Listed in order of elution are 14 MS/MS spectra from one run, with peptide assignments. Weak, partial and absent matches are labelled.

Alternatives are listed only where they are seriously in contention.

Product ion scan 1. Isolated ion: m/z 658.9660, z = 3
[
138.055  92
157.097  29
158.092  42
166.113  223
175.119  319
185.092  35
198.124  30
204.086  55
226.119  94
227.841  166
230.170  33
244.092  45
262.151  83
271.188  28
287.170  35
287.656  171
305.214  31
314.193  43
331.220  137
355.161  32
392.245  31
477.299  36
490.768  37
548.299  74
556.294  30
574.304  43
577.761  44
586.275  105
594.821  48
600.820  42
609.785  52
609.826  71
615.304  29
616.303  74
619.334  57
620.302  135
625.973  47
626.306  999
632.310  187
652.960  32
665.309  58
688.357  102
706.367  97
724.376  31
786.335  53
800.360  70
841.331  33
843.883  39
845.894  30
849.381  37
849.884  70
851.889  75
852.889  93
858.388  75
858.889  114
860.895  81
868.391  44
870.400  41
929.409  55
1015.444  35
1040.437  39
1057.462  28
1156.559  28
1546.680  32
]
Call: (tmtpro)-SSS(ph)ASPQEQDQDRR, 60%; else (tmtpro)-SS(ph)SASPQEQDQDRR, 30%
Localization is not certain.
Labelled peaks for the leading candidate: 175.119 y1 +R | 331.220 y2 +R | 166.113 y2 2+ | 574.304 y4 +QD | 287.656 y4 2+ | 586.275 y9 2+ | 665.309 y11 2+ +AS | 392.245 b1 +(tmtpro)-S | 158.092 y1-NH3 | 314.193 y2-NH3 | 556.294 y4-H2O | 800.360 y6-NH3 | 929.409 y7-NH3 | 1057.462 y8-NH3 | 577.761 y9-NH3 2+ | 548.299 b3-H3PO4 | 619.334 b4-H3PO4 | 706.367 b5-H3PO4 | 786.335 b5-H2O | 1546.680 b12-H3PO4 | 626.306 p-H3PO4 3+ | 652.960 p-H2O 3+ | 157.097 int. SP-CO | 185.092 int. SP | 198.124 int. PQ-CO | 226.119 int. PQ | 244.092 int. QD | 355.161 int. PQE | 305.214 intact tag

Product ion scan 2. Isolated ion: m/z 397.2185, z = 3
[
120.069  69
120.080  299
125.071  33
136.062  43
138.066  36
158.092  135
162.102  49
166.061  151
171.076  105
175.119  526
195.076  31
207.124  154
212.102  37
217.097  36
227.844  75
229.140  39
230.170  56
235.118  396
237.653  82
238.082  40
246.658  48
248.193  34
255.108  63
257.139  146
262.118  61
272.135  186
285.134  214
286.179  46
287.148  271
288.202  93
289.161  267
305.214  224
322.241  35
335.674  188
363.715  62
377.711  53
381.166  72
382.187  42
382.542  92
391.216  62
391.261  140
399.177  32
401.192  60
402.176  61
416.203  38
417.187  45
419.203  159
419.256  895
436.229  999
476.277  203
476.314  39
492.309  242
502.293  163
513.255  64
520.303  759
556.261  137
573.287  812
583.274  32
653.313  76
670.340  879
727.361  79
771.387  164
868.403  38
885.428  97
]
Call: (tmtpro)-NTPHFNR, 99%
Labelled peaks: 175.119 y1 +R | 289.161 y2 +N | 436.229 y3 +F | 573.287 y4 +H | 287.148 y4 2+ | 670.340 y5 +P | 335.674 y5 2+ | 771.387 y6 +T | 419.256 b1 +(tmtpro)-N | 520.303 b2 +T | 377.711 b4 2+ +PH | 158.092 y1-NH3 | 272.135 y2-NH3 | 419.203 y3-NH3 | 556.261 y4-NH3 | 653.313 y5-NH3 | 502.293 b2-H2O | 391.261 a1 | 492.309 a2 | 391.216 p-H2O 3+ | 207.124 int. PH-CO | 235.118 int. PH | 257.139 int. HF-CO | 262.118 int. FN | 285.134 int. HF | 382.187 int. PHF | 399.177 int. HFN | 120.080 imm F | 305.214 intact tag

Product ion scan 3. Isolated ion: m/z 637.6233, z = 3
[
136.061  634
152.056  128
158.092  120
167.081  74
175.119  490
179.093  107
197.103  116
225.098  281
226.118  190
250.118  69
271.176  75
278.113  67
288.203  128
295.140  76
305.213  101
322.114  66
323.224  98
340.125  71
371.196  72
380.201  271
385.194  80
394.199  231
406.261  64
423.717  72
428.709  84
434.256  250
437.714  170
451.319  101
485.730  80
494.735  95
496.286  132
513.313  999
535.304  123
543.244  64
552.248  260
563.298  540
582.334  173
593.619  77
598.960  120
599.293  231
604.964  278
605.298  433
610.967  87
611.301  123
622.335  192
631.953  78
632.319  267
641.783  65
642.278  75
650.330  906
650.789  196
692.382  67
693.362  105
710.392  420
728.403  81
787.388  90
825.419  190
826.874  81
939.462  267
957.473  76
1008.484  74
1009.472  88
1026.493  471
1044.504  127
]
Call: (tmtpro)-EESHSNDQS(ph)PQIR, 99%
Labelled peaks: 175.119 y1 +R | 288.203 y2 +I | 513.313 y4 +PQ | 434.256 b1 +(tmtpro)-E | 563.298 b2 +E | 650.330 b3 +S | 787.388 b4 +H | 394.199 b4 2+ | 437.714 b5 2+ +S | 494.735 b6 2+ +N | 552.248 b7 2+ +D | 158.092 y1-NH3 | 271.176 y2-NH3 | 496.286 y4-NH3 | 582.334 y5-H3PO4 | 710.392 y6-H3PO4 | 825.419 y7-H3PO4 | 939.462 y8-H3PO4 | 1026.493 y9-H3PO4 | 632.319 b3-H2O | 385.194 b4-H2O 2+ | 428.709 b5-H2O 2+ | 485.730 b6-H2O 2+ | 543.244 b7-H2O 2+ | 650.789 b9-H3PO4 2+ | 406.261 a1 | 535.304 a2 | 622.335 a3 | 604.964 p-H3PO4 3+ | 631.953 p-NH3 3+ | 197.103 int. SH-CO | 225.098 int. SH | 226.118 int. PQ | 305.213 intact tag | 605.298 p-H3PO4 3+ 13C

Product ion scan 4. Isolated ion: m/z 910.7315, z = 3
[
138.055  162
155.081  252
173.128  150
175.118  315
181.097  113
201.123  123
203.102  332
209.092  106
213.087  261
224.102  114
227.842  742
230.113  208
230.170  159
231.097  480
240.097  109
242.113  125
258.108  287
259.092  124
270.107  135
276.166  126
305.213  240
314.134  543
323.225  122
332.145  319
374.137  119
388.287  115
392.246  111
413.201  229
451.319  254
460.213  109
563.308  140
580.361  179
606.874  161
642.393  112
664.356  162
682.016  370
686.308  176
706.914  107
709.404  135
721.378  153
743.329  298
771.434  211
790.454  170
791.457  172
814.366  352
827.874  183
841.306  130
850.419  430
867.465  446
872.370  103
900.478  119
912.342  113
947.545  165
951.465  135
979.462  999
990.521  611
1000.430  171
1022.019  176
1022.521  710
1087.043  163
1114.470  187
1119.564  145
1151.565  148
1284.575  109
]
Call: (tmtpro)-SGGGTGEEPGSQGLNGEAGPEDS(ph)TR, 95%
Labelled peaks: 175.118 y1 +R | 276.166 y2 +T | 841.306 y7 | 912.342 y8 +A | 392.246 b1 +(tmtpro)-S | 563.308 b4 +GGG | 664.356 b5 +T | 721.378 b6 +G | 850.419 b7 +E | 979.462 b8 +E | 460.213 y4-H3PO4 | 686.308 y6-H3PO4 | 743.329 y7-H3PO4 | 814.366 y8-H3PO4 | 1000.430 y10-H3PO4 | 1114.470 y11-H3PO4 | 1284.575 y13-H3PO4 | 951.465 a8 | 224.102 int. PGS-H2O | 240.097 int. GEA-H2O | 242.113 int. PGS | 258.108 int. GEA | 305.213 intact tag

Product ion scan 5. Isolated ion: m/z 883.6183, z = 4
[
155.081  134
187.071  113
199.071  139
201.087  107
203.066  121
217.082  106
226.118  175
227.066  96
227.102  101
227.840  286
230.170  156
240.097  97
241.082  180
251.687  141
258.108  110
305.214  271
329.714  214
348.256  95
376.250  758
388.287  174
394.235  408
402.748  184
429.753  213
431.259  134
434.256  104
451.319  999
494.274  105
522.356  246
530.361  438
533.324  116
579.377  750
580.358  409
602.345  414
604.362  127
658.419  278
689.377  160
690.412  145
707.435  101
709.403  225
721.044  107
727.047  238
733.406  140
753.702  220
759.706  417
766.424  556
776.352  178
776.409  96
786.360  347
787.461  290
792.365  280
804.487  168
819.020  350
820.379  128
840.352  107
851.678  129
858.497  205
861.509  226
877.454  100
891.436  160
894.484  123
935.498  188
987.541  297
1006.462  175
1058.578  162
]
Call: (tmtpro)-APESSDDS(ph)EDSSDSSSGSEEDGEGPQGAK(tmtpro), 25%; else (tmtpro)-APESSDDSEDS(ph)SDSSSGSEEDGEGPQGAK(tmtpro), 15%; else (tmtpro)-APESSDDSEDSS(ph)DSSSGSEEDGEGPQGAK(tmtpro), 10%; else (tmtpro)-APESSDDSEDSSDS(ph)SSGSEEDGEGPQGAK(tmtpro), 10%
Localization is not certain.
Labelled peaks for the leading candidate: 451.319 y1 +K(tmtpro) | 522.356 y2 +A | 579.377 y3 +G | 707.435 y4 +Q | 804.487 y5 +P | 402.748 y5 2+ | 861.509 y6 +G | 431.259 y6 2+ | 376.250 b1 +(tmtpro)-A | 602.345 b3 +PE | 689.377 b4 +S | 776.409 b5 +S | 891.436 b6 +D | 1006.462 b7 +D | 690.412 y4-NH3 | 787.461 y5-NH3 | 394.235 y5-NH3 2+ | 348.256 a1 | 305.214 intact tag

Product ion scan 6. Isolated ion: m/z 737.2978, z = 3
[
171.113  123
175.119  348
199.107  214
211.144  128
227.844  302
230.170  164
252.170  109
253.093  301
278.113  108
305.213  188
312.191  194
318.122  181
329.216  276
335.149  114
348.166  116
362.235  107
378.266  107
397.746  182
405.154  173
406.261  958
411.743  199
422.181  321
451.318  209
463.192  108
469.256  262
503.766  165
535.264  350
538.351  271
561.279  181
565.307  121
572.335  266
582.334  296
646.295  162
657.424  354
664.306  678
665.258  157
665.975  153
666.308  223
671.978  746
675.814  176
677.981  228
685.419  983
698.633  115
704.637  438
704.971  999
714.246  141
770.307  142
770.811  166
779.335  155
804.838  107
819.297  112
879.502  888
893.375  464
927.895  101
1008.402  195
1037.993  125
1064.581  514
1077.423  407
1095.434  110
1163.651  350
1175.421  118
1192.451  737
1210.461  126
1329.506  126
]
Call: (tmtpro)-TPS(ph)LHDS(ph)DNDELSC(cam)R, 98%
Labelled peaks: 175.119 y1 +R | 335.149 y2 +C(cam) | 422.181 y3 +S | 535.264 y4 +L | 664.306 y5 +E | 779.335 y6 +D | 893.375 y7 +N | 1008.402 y8 +D | 714.246 y11 2+ +HDS(ph) | 406.261 b1 +(tmtpro)-T | 318.122 y2-NH3 | 405.154 y3-NH3 | 646.295 y5-H2O | 1077.423 y9-H3PO4 | 1192.451 y10-H3PO4 | 1329.506 y11-H3PO4 | 665.258 y11-H3PO4 2+ | 572.335 b3-H3PO4 | 685.419 b4-H3PO4 | 411.743 b5-H3PO4 2+ | 469.256 b6-H3PO4 2+ | 378.266 a1 | 704.637 p-H3PO4 3+ | 253.093 int. HD | 305.213 intact tag | 704.971 p-H3PO4 3+ 13C

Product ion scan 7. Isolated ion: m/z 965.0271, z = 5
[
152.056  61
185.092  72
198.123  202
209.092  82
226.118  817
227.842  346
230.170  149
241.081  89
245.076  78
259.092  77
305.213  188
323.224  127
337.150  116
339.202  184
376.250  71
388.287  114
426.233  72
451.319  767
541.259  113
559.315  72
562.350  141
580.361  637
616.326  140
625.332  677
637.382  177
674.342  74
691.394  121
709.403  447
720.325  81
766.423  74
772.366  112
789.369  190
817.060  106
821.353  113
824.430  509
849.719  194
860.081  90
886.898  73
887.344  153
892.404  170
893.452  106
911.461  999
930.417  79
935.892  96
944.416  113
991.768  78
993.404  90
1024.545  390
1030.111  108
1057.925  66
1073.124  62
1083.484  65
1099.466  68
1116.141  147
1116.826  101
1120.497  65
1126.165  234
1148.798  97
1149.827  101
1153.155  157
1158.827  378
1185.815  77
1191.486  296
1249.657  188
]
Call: (tmtpro)-ANS(ph)DDERPVASDNDDEK(tmtpro)QNS(ph)DDEEQPQLSDEEK(tmtpro), 99%
Labelled peaks: 451.319 y1 +K(tmtpro) | 580.361 y2 +E | 709.403 y3 +E | 824.430 y4 +D | 911.461 y5 +S | 1024.545 y6 +L | 1249.657 y8 +PQ | 625.332 y8 2+ | 376.250 b1 +(tmtpro)-A | 887.344 b5 | 720.325 b10 2+ | 821.353 b12 2+ +SD | 935.892 b14 2+ +ND | 993.404 b15 2+ +D | 1057.925 b16 2+ +E | 849.719 b17 3+ +K(tmtpro) | 892.404 b18 3+ +Q | 930.417 b19 3+ +N | 1148.798 b24 3+ | 1191.486 b25 3+ +Q | 562.350 y2-H2O | 691.394 y3-H2O | 893.452 y5-H2O | 616.326 y8-H2O 2+ | 559.315 b3-H3PO4 | 674.342 b4-H3PO4 | 789.369 b5-H3PO4 | 772.366 b12-H3PO4 2+ | 886.898 b14-H3PO4 2+ | 944.416 b15-H3PO4 2+ | 198.123 int. QP-CO | 226.118 int. QP | 241.081 int. EE-H2O | 245.076 int. DE | 259.092 int. EE | 339.202 int. PQL | 426.233 int. PQLS | 541.259 int. PQLSD | 305.213 intact tag

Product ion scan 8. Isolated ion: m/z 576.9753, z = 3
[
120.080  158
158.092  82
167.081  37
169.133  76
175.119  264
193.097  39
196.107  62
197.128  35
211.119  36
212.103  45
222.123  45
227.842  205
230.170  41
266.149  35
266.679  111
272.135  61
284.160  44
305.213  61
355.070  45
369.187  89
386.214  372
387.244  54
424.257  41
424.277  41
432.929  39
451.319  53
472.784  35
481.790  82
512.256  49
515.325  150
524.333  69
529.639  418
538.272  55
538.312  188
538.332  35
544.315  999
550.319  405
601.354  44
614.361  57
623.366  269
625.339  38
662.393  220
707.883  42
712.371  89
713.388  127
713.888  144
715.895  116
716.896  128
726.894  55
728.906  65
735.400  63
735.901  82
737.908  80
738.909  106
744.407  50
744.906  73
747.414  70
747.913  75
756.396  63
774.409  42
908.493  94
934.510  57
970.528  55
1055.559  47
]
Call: (tmtpro)-ARFPVSITS(ph)PNR, 95%
Labelled peaks: 175.119 y1 +R | 386.214 y3 +PN | 266.679 b2 2+ +(tmtpro)-AR | 481.790 b6 2+ | 538.332 b7 2+ +I | 158.092 y1-NH3 | 272.135 y2-NH3 | 369.187 y3-NH3 | 756.396 y7-H3PO4 | 515.325 b2-NH3 | 662.393 b3-NH3 | 472.784 b6-H2O 2+ | 623.366 b9-H3PO4 2+ | 712.371 b10-NH3 2+ | 544.315 p-H3PO4 3+ | 169.133 int. PV-CO | 197.128 int. PV | 212.103 int. PN | 266.149 int. PVS-H2O | 284.160 int. PVS | 120.080 imm F | 305.213 intact tag

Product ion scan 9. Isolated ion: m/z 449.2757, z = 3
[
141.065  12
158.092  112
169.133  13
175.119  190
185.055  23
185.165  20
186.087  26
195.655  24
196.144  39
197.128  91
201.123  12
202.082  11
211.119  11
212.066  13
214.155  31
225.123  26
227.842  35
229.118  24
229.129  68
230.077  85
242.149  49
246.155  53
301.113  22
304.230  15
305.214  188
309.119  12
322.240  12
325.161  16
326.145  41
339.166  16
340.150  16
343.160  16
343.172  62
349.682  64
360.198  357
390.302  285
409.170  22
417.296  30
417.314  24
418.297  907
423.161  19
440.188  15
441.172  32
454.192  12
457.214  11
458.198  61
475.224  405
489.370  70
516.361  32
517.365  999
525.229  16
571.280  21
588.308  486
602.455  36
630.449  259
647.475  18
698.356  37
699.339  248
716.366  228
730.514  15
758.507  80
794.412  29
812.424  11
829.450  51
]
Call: (tmtpro)-IVLQIDNAR, 99%
Labelled peaks: 175.119 y1 +R | 246.155 y2 +A | 360.198 y3 +N | 475.224 y4 +D | 588.308 y5 +I | 716.366 y6 +Q | 829.450 y7 +L | 418.297 b1 +(tmtpro)-I | 517.365 b2 +V | 630.449 b3 +L | 758.507 b4 +Q | 158.092 y1-NH3 | 229.129 y2-NH3 | 343.172 y3-NH3 | 457.214 y4-H2O | 458.198 y4-NH3 | 571.280 y5-NH3 | 698.356 y6-H2O | 699.339 y6-NH3 | 349.682 y6-H2O 2+ | 812.424 y7-NH3 | 390.302 a1 | 489.370 a2 | 602.455 a3 | 730.514 a4 | 186.087 int. NA | 201.123 int. ID-CO | 202.082 int. DN-CO | 214.155 int. LQ-CO | 229.118 int. ID | 230.077 int. DN | 242.149 int. LQ | 301.113 int. DNA | 343.160 int. IDN | 305.214 intact tag

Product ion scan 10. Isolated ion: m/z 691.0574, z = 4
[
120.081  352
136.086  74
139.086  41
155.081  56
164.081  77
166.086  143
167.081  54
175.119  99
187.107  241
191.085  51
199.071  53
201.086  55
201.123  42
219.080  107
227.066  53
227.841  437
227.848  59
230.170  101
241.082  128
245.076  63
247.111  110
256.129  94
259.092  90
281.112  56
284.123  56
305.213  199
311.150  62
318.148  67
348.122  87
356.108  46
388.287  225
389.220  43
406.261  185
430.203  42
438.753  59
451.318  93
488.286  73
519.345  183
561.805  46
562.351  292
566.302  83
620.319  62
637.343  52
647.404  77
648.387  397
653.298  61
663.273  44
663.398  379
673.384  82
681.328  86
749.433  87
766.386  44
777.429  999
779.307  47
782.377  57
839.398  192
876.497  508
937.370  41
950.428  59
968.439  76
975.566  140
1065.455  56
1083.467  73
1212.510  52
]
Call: (tmtpro)-TLEEVVM(ox)AEEEDEGTDRPGS(ph)PA, 99%
Labelled peaks: 187.107 y2 +PA | 779.307 y7 | 937.370 y9 +GT | 406.261 b1 +(tmtpro)-T | 519.345 b2 +L | 648.387 b3 +E | 777.429 b4 +E | 876.497 b5 +V | 975.566 b6 +V | 256.129 y3-H3PO4 | 566.302 y6-H3PO4 | 681.328 y7-H3PO4 | 782.377 y8-H3PO4 | 839.398 y9-H3PO4 | 968.439 y10-H3PO4 | 1083.467 y11-H3PO4 | 1212.510 y12-H3PO4 | 749.433 a4 | 155.081 int. PG | 191.085 int. M(ox)A-CO | 201.086 int. AE | 219.080 int. M(ox)A | 227.066 int. ED-H2O | 241.082 int. EE-H2O | 245.076 int. ED | 247.111 int. VM(ox) | 259.092 int. EE | 318.148 int. VM(ox)A | 348.122 int. M(ox)AE | 430.203 int. GTDR | 305.213 intact tag

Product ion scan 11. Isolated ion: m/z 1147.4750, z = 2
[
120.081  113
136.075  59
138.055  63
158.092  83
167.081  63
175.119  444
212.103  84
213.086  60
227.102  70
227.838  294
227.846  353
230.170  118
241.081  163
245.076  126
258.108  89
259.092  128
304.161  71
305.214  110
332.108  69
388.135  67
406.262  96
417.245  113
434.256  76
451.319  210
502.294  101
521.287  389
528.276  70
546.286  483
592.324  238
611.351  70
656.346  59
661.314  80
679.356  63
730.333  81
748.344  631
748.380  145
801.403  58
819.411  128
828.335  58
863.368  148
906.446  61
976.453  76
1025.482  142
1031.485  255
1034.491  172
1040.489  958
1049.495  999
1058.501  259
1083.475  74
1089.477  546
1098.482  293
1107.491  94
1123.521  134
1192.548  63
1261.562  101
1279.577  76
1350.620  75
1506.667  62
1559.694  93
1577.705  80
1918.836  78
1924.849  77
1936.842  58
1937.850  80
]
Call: (tmtpro)-TDASS(ph)ASS(ph)FLDSDELER, 95%
Labelled peaks: 175.119 y1 +R | 304.161 y2 +E | 417.245 y3 +L | 546.286 y4 +E | 661.314 y5 +D | 748.344 y6 +S | 863.368 y7 +D | 976.453 y8 +L | 1123.521 y9 +F | 406.262 b1 +(tmtpro)-T | 521.287 b2 +D | 592.324 b3 +A | 679.356 b4 +S | 158.092 y1-NH3 | 528.276 y4-H2O | 730.333 y6-H2O | 1192.548 y10-H3PO4 | 1279.577 y11-H3PO4 | 1350.620 y12-H3PO4 | 748.380 b5-H3PO4 | 828.335 b5-H2O | 819.411 b6-H3PO4 | 906.446 b7-H3PO4 | 1098.482 p-H3PO4 2+ | 332.108 int. SDE | 120.081 imm F | 305.214 intact tag

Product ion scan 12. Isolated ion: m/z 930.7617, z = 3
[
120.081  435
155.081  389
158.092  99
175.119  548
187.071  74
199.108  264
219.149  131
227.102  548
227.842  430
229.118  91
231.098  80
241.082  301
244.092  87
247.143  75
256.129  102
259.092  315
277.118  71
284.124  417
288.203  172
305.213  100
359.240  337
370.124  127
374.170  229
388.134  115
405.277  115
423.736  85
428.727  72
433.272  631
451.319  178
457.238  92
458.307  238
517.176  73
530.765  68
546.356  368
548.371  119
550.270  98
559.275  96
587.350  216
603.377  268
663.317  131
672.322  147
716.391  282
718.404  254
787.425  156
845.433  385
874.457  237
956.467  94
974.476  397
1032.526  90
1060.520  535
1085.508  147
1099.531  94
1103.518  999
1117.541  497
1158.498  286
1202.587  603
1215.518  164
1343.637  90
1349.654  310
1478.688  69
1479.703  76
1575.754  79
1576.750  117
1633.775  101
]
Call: (tmtpro)-QLGDS(ph)SGEGPEFVEEEEEVALR, 75%; else (tmtpro)-QLGDSS(ph)GEGPEFVEEEEEVALR, 25%
Localization is not certain.
Labelled peaks for the leading candidate: 175.119 y1 +R | 288.203 y2 +L | 359.240 y3 +A | 458.307 y4 +V | 587.350 y5 +E | 716.391 y6 +E | 845.433 y7 +E | 974.476 y8 +E | 1103.518 y9 +E | 1202.587 y10 +V | 1349.654 y11 +F | 1478.688 y12 +E | 1575.754 y13 +P | 433.272 b1 +(tmtpro)-Q | 546.356 b2 +L | 603.377 b3 +G | 718.404 b4 +D | 1158.498 b8 | 1215.518 b9 +G | 158.092 y1-NH3 | 956.467 y8-H2O | 1085.508 y9-H2O | 787.425 b5-H3PO4 | 874.457 b6-H3PO4 | 1060.520 b8-H3PO4 | 1117.541 b9-H3PO4 | 1343.637 b11-H3PO4 | 405.277 a1 | 155.081 int. GP | 187.071 int. GE | 199.108 int. PE-CO | 219.149 int. FV-CO | 227.102 int. PE | 229.118 int. VE | 231.098 int. EE-CO | 241.082 int. EE-H2O | 244.092 int. GEG | 247.143 int. FV | 259.092 int. EE | 277.118 int. EF | 284.124 int. EGP | 370.124 int. EEE-H2O | 374.170 int. PEF | 388.134 int. EEE | 517.176 int. EEEE | 120.081 imm F | 305.213 intact tag | 1479.703 y12 13C | 1576.750 y13 13C

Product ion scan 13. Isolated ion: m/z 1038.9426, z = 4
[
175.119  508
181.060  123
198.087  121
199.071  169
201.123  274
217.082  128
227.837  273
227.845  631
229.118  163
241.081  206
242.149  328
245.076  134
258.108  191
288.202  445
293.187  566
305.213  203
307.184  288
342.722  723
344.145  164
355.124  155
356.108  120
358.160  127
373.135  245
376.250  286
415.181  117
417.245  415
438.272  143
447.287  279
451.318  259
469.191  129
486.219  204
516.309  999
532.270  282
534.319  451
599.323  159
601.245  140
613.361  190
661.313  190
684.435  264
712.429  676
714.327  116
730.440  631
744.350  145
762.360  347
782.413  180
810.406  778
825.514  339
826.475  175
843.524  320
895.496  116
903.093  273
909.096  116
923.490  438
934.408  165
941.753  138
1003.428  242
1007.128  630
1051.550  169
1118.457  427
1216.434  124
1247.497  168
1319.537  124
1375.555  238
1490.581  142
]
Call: (tmtpro)-AAS(ph)PVLQEDIDIEGVQSEGQDNGAEDS(ph)GDTEDELR, 95%
Labelled peaks: 175.119 y1 +R | 288.202 y2 +L | 417.245 y3 +E | 532.270 y4 +D | 661.313 y5 +E | 762.360 y6 +T | 934.408 y8 +GD | 1216.434 y10 +DS(ph) | 376.250 b1 +(tmtpro)-A | 447.287 b2 +A | 810.406 b5 +S(ph)PV | 923.490 b6 +L | 1051.550 b7 +Q | 744.350 y6-H2O | 1003.428 y9-H3PO4 | 1118.457 y10-H3PO4 | 1247.497 y11-H3PO4 | 1375.555 y13-H3PO4 | 516.309 b3-H3PO4 | 613.361 b4-H3PO4 | 712.429 b5-H3PO4 | 825.514 b6-H3PO4 | 782.413 a5 | 895.496 a6 | 199.071 int. SE-H2O | 201.123 int. DI-CO | 217.082 int. SE | 229.118 int. DI | 242.149 int. LQ | 245.076 int. ED | 258.108 int. QE | 344.145 int. DID | 355.124 int. QED-H2O | 358.160 int. EDI | 373.135 int. QED | 415.181 int. DIEG | 438.272 int. PVLQ | 486.219 int. LQED | 305.213 intact tag

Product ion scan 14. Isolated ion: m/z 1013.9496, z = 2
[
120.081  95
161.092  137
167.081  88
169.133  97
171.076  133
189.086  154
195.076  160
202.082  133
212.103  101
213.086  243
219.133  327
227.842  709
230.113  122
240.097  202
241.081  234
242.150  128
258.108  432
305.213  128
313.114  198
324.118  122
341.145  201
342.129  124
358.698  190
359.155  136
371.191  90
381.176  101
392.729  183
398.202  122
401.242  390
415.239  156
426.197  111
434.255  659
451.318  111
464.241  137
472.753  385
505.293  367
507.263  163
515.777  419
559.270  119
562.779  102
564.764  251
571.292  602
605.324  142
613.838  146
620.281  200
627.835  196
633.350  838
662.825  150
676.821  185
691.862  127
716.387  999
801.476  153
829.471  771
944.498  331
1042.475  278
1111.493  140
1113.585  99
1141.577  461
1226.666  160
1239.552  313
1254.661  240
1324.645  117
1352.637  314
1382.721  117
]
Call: (tmtpro)-EAQT(ph)LDS(ph)QIQETSI, 99%
Labelled peaks: 219.133 y2 +SI | 434.255 b1 +(tmtpro)-E | 505.293 b2 +A | 633.350 b3 +Q | 1042.475 b6 +T(ph)LD | 559.270 y5-H2O | 716.387 b4-H3PO4 | 829.471 b5-H3PO4 | 944.498 b6-H3PO4 | 1111.493 b7-H3PO4 | 1239.552 b8-H3PO4 | 1352.637 b9-H3PO4 | 341.145 int. QET-H2O | 359.155 int. QET | 371.191 int. IQE | 305.213 intact tag

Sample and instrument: Species of origin: Homo sapiens. Sample conditions: method: TMTpro 18-plex, Orbitrap HCD MS2. Digest: trypsin. Fragmentation type: HCD.